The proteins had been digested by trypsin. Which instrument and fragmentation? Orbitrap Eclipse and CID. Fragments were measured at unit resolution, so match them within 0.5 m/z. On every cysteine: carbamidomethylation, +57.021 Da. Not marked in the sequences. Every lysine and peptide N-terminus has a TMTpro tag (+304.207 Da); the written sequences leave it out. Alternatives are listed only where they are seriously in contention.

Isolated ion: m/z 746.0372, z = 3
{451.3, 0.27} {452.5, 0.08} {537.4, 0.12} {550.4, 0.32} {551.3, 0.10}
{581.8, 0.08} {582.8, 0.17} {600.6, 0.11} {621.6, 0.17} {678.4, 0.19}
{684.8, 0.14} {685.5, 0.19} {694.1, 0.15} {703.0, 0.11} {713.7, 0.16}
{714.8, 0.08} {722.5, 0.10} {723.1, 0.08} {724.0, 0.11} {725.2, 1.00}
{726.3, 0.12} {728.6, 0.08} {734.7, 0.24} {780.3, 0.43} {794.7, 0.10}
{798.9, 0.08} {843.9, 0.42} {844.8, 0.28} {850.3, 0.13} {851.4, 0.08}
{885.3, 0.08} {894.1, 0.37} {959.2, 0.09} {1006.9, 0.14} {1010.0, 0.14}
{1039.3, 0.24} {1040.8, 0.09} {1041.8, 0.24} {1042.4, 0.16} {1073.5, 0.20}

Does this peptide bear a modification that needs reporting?
Modifications to report: none.

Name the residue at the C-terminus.
The residue is lysine (K).

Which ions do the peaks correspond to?
y(1) at 451.3; b(7) 2+ at 537.4; y(2) at 550.4; y(2) isotope at 551.3; y(3) at 621.6; y(4) at 678.4; b(10)-H2O 2+ at 684.8; b(10) 2+ at 694.1; b(11) 2+ at 722.5; b(12) 2+ at 780.3; b(14) 2+ at 843.9; y(6) at 850.3; y(6) isotope at 851.4; b(7) at 1073.5

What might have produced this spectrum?
* EAHSDDNPSEGDGAVK: confident, 99%

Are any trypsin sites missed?
No missed sites.

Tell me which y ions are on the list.
y1, y2, y3, y4 and y6.

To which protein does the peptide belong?
Rho guanine nucleotide exchange factor 12 (Arhgef12, Q8R4H2), residues 1386 to 1401.